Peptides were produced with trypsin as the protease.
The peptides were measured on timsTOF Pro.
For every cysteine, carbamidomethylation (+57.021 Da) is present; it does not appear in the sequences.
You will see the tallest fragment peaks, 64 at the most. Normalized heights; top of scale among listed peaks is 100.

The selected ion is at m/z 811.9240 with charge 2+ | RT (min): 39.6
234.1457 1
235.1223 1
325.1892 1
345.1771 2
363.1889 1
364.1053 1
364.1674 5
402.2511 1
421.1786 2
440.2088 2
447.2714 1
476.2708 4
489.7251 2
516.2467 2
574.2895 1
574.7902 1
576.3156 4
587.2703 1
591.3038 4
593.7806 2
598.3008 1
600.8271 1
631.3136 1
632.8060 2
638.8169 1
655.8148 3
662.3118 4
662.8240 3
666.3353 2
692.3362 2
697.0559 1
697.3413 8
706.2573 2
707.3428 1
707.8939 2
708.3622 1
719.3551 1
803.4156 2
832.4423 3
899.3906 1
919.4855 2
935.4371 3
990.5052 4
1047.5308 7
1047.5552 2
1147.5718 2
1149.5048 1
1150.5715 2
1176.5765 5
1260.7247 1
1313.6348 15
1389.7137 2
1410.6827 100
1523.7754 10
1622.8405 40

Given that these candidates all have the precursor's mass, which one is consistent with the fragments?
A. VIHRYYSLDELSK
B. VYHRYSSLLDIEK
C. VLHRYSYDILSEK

VIHRYYSLDELSK, choice A.

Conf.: 0.90
Fragment annotation:
y2: 234.1457
y4: 476.2708
b9²⁺: 574.2895
b9²⁺ iso1: 574.7902
y5: 591.3038
b10²⁺: 638.8169
y11-NH3²⁺: 697.3413
parent-NH3²⁺: 803.4156
b6: 832.4423
b7: 919.4855
b9: 1147.5718
b11: 1389.7137
y11: 1410.6827
y12: 1523.7754
parent: 1622.8405